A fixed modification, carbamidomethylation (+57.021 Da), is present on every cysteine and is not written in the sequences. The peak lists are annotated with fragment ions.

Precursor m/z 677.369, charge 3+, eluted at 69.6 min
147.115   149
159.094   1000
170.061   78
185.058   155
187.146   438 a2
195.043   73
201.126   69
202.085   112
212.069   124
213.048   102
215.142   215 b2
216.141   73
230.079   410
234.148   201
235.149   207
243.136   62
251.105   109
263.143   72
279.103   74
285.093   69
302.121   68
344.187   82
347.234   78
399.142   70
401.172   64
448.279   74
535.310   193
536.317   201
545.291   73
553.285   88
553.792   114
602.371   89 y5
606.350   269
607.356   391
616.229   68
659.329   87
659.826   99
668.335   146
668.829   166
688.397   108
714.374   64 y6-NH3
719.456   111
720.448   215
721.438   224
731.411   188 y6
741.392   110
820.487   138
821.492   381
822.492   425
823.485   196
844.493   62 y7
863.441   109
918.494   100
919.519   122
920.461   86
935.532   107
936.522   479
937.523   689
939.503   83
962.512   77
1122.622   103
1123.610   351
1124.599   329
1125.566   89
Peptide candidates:
- TITLEVEPSDTIENVKAK(+43.01) (20%)
- TITLEVEPSDTIENVK(+43.01)AK (20%)
- something else (60%)
The doubt is over which residue is modified.
Measured neutral mass: 2029.085 Da

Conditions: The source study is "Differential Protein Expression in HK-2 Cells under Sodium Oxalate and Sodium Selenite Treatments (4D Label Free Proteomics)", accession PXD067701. The sample was sourced from Homo sapiens. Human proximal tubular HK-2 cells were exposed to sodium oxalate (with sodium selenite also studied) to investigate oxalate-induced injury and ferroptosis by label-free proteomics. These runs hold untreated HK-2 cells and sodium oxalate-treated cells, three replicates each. Experimental condition: strain: HK-2; material: cells; treatment: sodium oxalate. The proteins had been digested by trypsin. MS/MS on Q Exactive, fragmentation by HCD.